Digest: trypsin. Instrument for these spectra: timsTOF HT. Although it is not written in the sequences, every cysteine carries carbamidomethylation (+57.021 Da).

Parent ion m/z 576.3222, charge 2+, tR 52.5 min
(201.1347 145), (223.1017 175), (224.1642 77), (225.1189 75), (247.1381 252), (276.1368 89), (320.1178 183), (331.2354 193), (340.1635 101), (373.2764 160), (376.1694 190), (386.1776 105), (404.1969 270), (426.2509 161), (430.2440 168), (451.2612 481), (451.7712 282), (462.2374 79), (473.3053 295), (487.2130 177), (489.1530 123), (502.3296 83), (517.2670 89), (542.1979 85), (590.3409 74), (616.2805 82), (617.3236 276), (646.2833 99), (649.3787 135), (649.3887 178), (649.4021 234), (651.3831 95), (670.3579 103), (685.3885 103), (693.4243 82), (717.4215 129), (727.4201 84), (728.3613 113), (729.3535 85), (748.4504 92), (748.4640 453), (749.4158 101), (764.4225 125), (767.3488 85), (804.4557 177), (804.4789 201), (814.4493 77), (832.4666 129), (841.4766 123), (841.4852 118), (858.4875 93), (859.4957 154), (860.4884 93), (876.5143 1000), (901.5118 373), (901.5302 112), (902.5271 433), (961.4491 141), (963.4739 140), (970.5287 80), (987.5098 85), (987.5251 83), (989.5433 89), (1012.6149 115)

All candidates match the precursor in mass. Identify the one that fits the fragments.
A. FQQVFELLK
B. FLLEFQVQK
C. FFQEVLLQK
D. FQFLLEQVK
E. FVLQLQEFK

A, i.e. FQQVFELLK.

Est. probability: 98%
Labelled peaks:
* 276.1368 = b2
* 373.2764 = y3
* 386.1776 = b3-18
* 404.1969 = b3
* 430.2440 = y7-17(2+)
* 502.3296 = y4
* 649.3887 = y5
* 748.4640 = y6
* 859.4957 = y7-17
* 876.5143 = y7
* 987.5251 = b8-18